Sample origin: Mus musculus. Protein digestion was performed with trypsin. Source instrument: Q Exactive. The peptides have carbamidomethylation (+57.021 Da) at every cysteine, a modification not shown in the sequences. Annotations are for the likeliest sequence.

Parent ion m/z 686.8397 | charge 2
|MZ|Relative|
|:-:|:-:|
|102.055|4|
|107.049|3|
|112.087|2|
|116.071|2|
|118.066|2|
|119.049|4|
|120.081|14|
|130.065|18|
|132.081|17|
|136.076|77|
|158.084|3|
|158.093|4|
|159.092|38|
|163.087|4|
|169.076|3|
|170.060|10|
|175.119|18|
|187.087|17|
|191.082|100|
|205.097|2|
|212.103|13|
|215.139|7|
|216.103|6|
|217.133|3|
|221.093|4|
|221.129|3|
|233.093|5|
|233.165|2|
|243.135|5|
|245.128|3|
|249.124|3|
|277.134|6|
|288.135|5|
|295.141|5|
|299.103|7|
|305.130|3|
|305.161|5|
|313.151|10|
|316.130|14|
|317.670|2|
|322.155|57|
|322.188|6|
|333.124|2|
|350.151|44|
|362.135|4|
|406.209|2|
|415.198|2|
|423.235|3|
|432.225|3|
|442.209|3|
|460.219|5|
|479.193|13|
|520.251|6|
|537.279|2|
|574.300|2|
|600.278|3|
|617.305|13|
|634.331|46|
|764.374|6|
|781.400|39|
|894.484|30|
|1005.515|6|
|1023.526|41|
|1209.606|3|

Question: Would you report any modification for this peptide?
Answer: No.

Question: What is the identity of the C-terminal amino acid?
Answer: That is arginine (R).

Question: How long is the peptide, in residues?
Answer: A total of 10 residues.

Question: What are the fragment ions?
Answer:
102.055,imm(E)
112.087,imm(R-NH3)
120.081,imm(F)
136.076,imm(Y)
158.093,y1-NH3
159.092,imm(W)
175.119,y1
212.103,PN internal
215.139,EI-CO internal
217.133,FP-CO internal
221.129,TF-CO internal
243.135,EI internal
245.128,FP internal
249.124,TF internal
288.135,WE-CO internal
295.141,PNT-H2O internal
305.161,y2-NH3
313.151,PNT internal
316.130,WE internal
317.670,y5^2
322.155,a2
322.188,y2
350.151,b2
406.209,y3-NH3
423.235,y3
460.219,FPNT internal
479.193,b3
520.251,y4-NH3
537.279,y4
617.305,y5-NH3
634.331,y5
764.374,y6-NH3
781.400,y6
894.484,y7
1005.515,y8-H2O
1023.526,y8
1209.606,y9

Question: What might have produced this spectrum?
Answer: YWEIFPNTFR
Confidence: almost certain, 99%
Not ruled out: n/a

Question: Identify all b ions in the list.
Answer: b2 and b3.